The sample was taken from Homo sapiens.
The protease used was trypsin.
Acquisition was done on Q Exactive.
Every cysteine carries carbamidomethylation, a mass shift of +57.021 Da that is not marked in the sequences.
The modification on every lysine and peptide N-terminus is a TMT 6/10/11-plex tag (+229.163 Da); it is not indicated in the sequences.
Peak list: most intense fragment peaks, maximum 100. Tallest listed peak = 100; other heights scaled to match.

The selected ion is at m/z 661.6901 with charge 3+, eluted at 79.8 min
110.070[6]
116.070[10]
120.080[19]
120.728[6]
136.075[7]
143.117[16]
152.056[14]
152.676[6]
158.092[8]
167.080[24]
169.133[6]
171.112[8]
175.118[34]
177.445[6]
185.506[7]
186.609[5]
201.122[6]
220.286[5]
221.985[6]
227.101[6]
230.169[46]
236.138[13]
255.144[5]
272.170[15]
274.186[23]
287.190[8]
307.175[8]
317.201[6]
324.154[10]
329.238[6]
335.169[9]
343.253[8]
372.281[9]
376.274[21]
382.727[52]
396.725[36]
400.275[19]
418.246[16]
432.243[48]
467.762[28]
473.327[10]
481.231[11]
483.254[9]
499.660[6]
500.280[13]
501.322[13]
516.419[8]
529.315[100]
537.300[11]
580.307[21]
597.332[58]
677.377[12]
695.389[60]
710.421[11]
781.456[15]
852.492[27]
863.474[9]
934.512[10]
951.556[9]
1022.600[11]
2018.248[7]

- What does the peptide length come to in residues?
  17 residues long.

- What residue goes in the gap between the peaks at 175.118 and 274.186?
  Gap of 99.068 observed, consistent with residue mass 99.068 for valine (V).

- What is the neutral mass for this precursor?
  1982.048 Da, which is the difference m/z − 1.00728 multiplied by 3.

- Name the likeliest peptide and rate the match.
  GLEPS(ph)PAAVAALPPEVR
Estimated confidence: 0.99

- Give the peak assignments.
  internal AV-CO 143.117, y1-NH3 158.092, internal AV 171.112, y1 175.118, internal EP 227.101, tag ion 230.169, y2 274.186, b1 287.190, internal PPE 324.154, a2 372.281, b2 400.275, y9-NH3^2 467.762, y4-NH3 483.254, y4 500.280, a3 501.322, b3 529.315, y5-NH3 580.307, y5 597.332, b5-H3PO4 695.389, y6 710.421, y7 781.456, y8 852.492, b7-H3PO4 863.474, b8-H3PO4 934.512, y9 951.556, y10 1022.600

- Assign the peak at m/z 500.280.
  The peak at m/z 500.280 is y4: the last 4 residues (PEVR), charge 1+.

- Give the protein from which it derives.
  Disco-interacting protein 2 homolog B (DIP2B, Q9P265), residues 5 to 21.

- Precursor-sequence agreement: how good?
  The calculated m/z equals 661.6886; accordingly, the error equals +2.2 ppm.

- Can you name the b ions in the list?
  b1, b2 and b3.